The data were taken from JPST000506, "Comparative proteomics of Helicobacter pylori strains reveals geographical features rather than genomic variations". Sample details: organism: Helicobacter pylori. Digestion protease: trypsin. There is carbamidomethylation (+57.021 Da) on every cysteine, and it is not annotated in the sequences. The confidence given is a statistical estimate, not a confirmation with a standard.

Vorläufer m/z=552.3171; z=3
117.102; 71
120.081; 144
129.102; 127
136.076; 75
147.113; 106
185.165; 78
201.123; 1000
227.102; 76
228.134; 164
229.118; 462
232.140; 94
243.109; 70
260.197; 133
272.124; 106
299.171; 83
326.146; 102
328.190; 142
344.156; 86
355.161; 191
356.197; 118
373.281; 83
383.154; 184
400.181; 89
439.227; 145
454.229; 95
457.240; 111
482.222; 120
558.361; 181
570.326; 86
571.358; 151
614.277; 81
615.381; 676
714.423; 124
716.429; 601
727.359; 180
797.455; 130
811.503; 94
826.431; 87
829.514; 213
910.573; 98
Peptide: DIVQN[+0.9840]GVVLTGGGALIK - very likely, 95%
PTMs: deamidation on N5; Protein: Cell shape-determining protein MreB (mreB, A0A2A6WC03); Order not shown by the fragments: D1-I2, Q4-V7, G12-A14
What each peak is:
mz,ion
129.10,y(1)-18
147.11,y(1)
201.12,a(2)
228.13,int. VQ
229.12,b(2)
243.11,int. GGGA
260.20,y(2)
272.12,int. N[+0.9840]GV
299.17,int. GGAL
328.19,b(3)
373.28,y(3)
400.18,int. VQN[+0.9840]G
558.36,y(6)
615.38,y(7)
716.43,y(8)
727.36,b(7)
811.50,y(9)-18
826.43,b(8)
829.51,y(9)
910.57,y(10)-18